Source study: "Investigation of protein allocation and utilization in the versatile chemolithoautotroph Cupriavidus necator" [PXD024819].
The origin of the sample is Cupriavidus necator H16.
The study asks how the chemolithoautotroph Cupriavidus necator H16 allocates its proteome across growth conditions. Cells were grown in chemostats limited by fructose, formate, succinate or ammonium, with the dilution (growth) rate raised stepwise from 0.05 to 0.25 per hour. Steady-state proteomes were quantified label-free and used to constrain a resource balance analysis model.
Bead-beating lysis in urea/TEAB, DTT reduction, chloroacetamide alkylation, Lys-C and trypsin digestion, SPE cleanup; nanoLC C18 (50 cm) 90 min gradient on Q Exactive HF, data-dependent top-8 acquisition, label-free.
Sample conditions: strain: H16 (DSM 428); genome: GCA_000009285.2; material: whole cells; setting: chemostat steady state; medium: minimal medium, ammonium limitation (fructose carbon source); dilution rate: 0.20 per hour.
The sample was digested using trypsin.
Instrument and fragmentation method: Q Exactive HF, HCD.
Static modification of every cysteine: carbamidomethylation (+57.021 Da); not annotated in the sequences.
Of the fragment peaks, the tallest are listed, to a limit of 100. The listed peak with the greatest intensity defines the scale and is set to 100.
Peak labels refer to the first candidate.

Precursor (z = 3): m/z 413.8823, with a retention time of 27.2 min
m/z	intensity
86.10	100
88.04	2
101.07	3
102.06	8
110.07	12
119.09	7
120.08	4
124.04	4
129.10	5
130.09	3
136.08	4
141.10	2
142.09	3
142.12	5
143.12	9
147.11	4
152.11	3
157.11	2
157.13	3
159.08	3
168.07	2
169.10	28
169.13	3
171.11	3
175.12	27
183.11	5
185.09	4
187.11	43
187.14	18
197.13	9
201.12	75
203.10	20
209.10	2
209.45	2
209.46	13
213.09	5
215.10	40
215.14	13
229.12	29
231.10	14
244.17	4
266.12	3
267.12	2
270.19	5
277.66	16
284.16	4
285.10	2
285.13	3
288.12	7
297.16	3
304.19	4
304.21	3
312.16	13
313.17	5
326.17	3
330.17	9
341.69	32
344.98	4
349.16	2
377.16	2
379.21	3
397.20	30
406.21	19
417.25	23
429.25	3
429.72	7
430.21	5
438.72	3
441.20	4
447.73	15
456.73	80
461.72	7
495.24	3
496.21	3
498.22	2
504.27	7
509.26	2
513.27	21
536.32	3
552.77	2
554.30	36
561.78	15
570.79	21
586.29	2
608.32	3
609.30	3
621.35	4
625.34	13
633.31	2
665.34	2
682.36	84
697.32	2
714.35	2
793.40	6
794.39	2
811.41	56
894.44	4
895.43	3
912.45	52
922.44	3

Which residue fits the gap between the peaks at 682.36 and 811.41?
Measured gap 129.05 versus residue mass 129.04: a match to glutamate (E).

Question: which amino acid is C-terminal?
Arginine [R].

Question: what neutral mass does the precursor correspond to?
First m/z − 1.00728, then × 3: 1238.625 Da.

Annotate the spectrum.
175.12 y1; 417.25 y3; 554.30 y4; 277.66 y4++; 625.34 y5; 313.17 y5++; 682.36 y6; 341.69 y6++; 811.41 y7; 406.21 y7++; 912.45 y8; 456.73 y8++; 513.27 y9++; 570.79 y10++; 215.10 b2; 157.11 y1-H2O; 608.32 y5-NH3; 665.34 y6-NH3; 793.40 y7-H2O; 397.20 y7-H2O++; 894.44 y8-H2O; 895.43 y8-NH3; 447.73 y8-H2O++; 504.27 y9-H2O++; 561.78 y10-H2O++; 187.11 a2; 187.14 int(LT-CO); 197.13 int(LT-H2O); 201.12 int(DL-CO); 203.10 int(TE-CO); 209.10 int(AH); 213.09 int(TE-H2O); 215.14 int(LT); 229.12 int(DL); 231.10 int(TE); 266.12 int(GAH); 288.12 int(TEG); 312.16 int(DLT-H2O); 330.17 int(DLT); 379.21 int(GAHI); 86.10 imm(L/I); 88.04 imm(D); 102.06 imm(E); 110.07 imm(H)

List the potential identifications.
VDLTEGAHIER
Assignment confidence: 0.99

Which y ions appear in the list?
y1, y3, y4, y5, y6, y7, y8, y9 and y10.